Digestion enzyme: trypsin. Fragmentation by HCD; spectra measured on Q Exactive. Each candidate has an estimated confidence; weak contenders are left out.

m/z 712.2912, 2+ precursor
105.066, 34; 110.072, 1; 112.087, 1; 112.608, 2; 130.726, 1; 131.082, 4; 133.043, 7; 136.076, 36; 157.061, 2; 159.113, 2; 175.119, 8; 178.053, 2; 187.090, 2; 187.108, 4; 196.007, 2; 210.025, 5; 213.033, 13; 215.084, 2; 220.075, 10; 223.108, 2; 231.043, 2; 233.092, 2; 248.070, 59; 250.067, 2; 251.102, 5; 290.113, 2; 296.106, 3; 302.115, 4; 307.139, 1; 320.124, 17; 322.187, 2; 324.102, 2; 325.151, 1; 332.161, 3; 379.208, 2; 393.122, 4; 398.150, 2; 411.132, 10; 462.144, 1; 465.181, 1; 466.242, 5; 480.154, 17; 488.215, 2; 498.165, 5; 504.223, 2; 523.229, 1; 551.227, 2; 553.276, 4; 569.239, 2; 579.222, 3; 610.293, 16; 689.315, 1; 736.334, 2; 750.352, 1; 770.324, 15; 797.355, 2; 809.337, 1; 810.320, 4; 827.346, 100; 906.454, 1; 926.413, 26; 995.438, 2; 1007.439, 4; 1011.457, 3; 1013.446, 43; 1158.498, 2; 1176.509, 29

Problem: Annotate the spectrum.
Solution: 175.119 (y1 +R), 322.187 (y2 +F), 379.208 (y3 +G), 466.242 (y4 +S), 553.276 (y5 +S), 610.293 (y6 +G), 770.324 (y7 +C[+57.0215]), 827.346 (y8 +G), 926.413 (y9 +V), 1013.446 (y10 +S), 1176.509 (y11 +Y), 248.070 (b2 +SC[+57.0215]), 411.132 (b3 +Y), 498.165 (b4 +S), 809.337 (y8-H2O), 810.320 (y8-NH3), 995.438 (y10-H2O), 1158.498 (y11-H2O), 393.122 (b3-H2O), 480.154 (b4-H2O), 579.222 (b5-H2O), 220.075 (a2), 159.113 (internal SV-CO), 187.108 (internal SV), 223.108 (internal YS-CO), 233.092 (internal YS-H2O), 251.102 (internal YS), 296.106 (internal C[+57.0215]Y-CO), 324.102 (internal C[+57.0215]Y), 112.087 (imm. R-NH3), 133.043 (imm. C(cam)), 136.076 (imm. Y)

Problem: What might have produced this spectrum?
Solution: SC[+57.0215]YSVGC[+57.0215]GSSGFR
Match probability: 0.99